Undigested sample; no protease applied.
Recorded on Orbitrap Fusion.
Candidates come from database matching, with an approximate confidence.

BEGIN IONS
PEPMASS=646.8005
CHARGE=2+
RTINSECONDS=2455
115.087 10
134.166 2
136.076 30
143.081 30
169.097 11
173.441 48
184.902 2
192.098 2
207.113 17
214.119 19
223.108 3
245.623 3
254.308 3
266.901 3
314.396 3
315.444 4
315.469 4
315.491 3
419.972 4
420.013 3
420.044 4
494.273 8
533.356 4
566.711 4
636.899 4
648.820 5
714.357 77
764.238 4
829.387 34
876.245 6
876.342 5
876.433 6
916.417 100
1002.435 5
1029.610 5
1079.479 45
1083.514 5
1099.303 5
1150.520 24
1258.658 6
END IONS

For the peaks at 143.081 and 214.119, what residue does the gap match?
The spacing of 71.038 matches alanine (A), whose residue mass is 71.037.

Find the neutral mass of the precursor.
With 1.00728 as the proton mass, (m/z − 1.00728) × 2 = 1291.586 Da.

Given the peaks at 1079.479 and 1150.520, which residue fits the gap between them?
The difference is 71.041, which corresponds to alanine (A), residue mass 71.037.

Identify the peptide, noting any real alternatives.
AAAYSDGYGRVY (0.99)

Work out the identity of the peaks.
494.27 = y4; 714.36 = y6; 829.39 = y7; 916.42 = y8; 1079.48 = y9; 1150.52 = y10; 143.08 = b2; 214.12 = b3; 115.09 = a2; 136.08 = imm(Y)

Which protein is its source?
RNA binding protein fox-1 homolog 2 (RBFOX2, O43251), residues 346 to 357.

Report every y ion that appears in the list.
y4, y6, y7, y8, y9 and y10.

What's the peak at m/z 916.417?
m/z 916.417 represents y8, namely the last 8 residues (SDGYGRVY), charge 1+.

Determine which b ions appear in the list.
b2 and b3.